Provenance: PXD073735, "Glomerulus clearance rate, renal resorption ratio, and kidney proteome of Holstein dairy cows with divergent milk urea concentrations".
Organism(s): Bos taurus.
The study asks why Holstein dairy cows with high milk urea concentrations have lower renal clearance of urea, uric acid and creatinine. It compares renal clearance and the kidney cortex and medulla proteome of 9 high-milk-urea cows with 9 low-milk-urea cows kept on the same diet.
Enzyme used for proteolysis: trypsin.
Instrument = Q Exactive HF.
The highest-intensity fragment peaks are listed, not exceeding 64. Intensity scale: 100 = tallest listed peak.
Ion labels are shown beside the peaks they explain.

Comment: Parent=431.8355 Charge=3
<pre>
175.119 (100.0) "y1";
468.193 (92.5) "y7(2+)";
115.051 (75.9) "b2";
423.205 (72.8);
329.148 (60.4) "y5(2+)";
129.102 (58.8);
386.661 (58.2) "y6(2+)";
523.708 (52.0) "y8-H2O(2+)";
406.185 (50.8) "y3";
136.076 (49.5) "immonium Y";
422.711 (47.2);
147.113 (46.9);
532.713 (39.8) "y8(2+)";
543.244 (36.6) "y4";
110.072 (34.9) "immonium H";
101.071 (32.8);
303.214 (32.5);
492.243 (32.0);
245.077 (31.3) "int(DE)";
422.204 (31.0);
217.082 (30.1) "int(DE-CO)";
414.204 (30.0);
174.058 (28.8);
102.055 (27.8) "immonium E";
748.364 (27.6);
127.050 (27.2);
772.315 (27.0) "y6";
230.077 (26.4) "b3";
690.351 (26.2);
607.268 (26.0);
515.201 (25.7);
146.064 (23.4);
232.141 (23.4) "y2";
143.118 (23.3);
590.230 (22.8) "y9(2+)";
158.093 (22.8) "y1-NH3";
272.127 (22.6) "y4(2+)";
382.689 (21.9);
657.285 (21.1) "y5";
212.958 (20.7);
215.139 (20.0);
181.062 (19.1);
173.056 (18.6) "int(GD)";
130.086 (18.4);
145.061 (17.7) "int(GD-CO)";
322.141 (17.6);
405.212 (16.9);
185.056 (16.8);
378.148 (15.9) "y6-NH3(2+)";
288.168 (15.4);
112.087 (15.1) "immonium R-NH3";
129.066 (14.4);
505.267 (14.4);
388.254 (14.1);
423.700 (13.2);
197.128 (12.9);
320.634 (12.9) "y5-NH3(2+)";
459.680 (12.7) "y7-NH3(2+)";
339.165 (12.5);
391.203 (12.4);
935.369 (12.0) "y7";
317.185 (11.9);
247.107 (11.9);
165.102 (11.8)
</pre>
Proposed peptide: GGDEYDNHC[Propionamide]GR
Conf.: very high, 99%
Mass error: +0.5 ppm
Precursor neutral mass: 1292.485 Da
Order not shown by the fragments: none